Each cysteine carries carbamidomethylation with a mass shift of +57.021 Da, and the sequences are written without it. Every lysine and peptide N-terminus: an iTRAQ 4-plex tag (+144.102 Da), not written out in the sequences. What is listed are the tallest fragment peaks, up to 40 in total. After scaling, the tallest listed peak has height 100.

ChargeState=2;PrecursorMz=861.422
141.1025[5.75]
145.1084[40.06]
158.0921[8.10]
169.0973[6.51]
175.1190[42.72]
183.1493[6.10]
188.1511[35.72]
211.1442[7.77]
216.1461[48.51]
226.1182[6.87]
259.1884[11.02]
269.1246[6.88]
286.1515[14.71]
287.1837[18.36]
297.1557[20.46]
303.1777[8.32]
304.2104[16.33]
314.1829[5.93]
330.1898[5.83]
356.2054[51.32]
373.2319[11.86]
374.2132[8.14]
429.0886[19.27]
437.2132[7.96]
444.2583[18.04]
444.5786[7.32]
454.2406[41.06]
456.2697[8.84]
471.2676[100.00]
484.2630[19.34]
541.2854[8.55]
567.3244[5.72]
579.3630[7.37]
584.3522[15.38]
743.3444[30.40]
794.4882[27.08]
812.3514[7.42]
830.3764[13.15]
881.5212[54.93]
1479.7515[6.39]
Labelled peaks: 175.1190 y1 +R | 303.1777 y2 +Q | 374.2132 y3 +A | 471.2676 y4 +P | 584.3522 y5 +L | 794.4882 y7 +PL | 881.5212 y8 +S | 216.1461 b1 +A | 287.1837 b2 +A | 158.0921 y1-17 | 286.1515 y2-17 | 454.2406 y4-17 | 567.3244 y5-17 | 356.2054 b3-98 | 484.2630 b4-98 | 541.2854 b5-98 | 743.3444 b7-98 | 830.3764 b8-98 | 188.1511 a1 | 259.1884 a2 | 141.1025 int. PA-28 | 169.0973 int. PA | 183.1493 int. PL-28 | 211.1442 int. PL | 297.1557 int. PAQ | 145.1084 tag ion
Proposed sequence: AAS[Phospho]QGSDSPLLPAQR - secure, 99%
Modifications: phosphorylation on S3
Molecular formula: C66[13C]3H117N21[15N]O27P
Intensity explained: 83%
Bonds covered: 9 of 14
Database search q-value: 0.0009
Species: Homo sapiens
Observed mass: 1720.829 Da
Order taken from the database: S3-D7, P9-L10

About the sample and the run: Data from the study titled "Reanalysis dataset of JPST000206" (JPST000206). Species sampled: Homo sapiens. Recorded for this sample: strain: HCT116; material: cells; extract: IMAC phosphopeptide enrichment; itraq mix: metastatic clone (116, 117) and non-metastatic parent clone (114, 115). For digestion, trypsin was used. Mass spectrometer used: LTQ Orbitrap Velos.